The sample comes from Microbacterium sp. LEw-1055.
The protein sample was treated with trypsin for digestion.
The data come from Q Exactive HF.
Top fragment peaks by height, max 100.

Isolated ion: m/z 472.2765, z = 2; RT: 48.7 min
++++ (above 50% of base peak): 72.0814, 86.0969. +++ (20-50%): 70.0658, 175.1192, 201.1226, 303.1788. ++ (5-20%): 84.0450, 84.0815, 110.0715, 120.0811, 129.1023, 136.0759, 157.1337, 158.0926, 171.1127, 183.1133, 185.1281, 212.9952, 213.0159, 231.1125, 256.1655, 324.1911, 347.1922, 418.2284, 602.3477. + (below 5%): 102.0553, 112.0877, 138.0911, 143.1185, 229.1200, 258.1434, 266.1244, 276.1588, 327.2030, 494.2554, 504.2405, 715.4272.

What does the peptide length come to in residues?
9 residues long.

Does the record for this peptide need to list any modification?
None.

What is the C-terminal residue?
Lysine (K)

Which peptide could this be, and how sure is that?
  EVIALAAEK (very strong, 99%)

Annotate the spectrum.
86.0969,imm. L/I
72.0814,imm. V
201.1226,a2
157.1337,internal IA-CO
256.1655,internal ALA
418.2284,y4
185.1281,internal IA
84.0815,imm. K-NH3
324.1911,b3-H2O
347.1922,y3
129.1023,y1-H2O
602.3477,y6
84.0450,imm. E-H2O
715.4272,y7
102.0553,a1
229.1200,b2
327.2030,internal ALAA
258.1434,y2-H2O
276.1588,y2

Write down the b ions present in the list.
b2.

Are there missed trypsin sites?
None.

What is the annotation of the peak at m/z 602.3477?
m/z: 602.3477 | Ion: y6 | Description: the last 6 residues (ALAAEK), charge 1+

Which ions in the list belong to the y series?
y2, y3, y4, y6 and y7.